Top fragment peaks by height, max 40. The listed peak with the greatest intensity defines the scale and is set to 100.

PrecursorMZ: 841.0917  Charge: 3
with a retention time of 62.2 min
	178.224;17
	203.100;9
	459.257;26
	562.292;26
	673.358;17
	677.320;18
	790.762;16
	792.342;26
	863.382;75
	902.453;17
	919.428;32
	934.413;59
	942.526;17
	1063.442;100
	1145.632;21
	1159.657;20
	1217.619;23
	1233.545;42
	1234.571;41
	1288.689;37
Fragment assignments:
  562.29 y6+
  677.32 y7+
  792.34 y8+
  863.38 y9+
  934.41 y10+
  1063.44 y11+
  1233.55 y13+
  942.53 b8+
  1288.69 b11+
  673.36 b12++
First choice: KPLNQIFTQFAGLEAADDGSGDVK
ID confidence: fairly high
PTMs: none
Chemical formula: C111H173N29O38
Bond coverage: 9 of 23
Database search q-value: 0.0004
Protein match: 2-oxoglutarate dehydrogenase, mitochondrial (Ogdh1, A8JNU6)
Protein positions: 319-342
Organism: Drosophila melanogaster
Neutral mass: 2520.253 Da
Order taken from the database: K1-T8, Q9-A11, G19-K24

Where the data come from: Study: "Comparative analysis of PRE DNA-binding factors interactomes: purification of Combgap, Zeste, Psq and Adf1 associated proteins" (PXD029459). Sample from Drosophila melanogaster. Experimental condition: strain: S2 cells; material: nuclear extract; extract: immunoprecipitation eluate. The peptides come from proteins digested with trypsin. Mass spectrometer used: Orbitrap Fusion Lumos.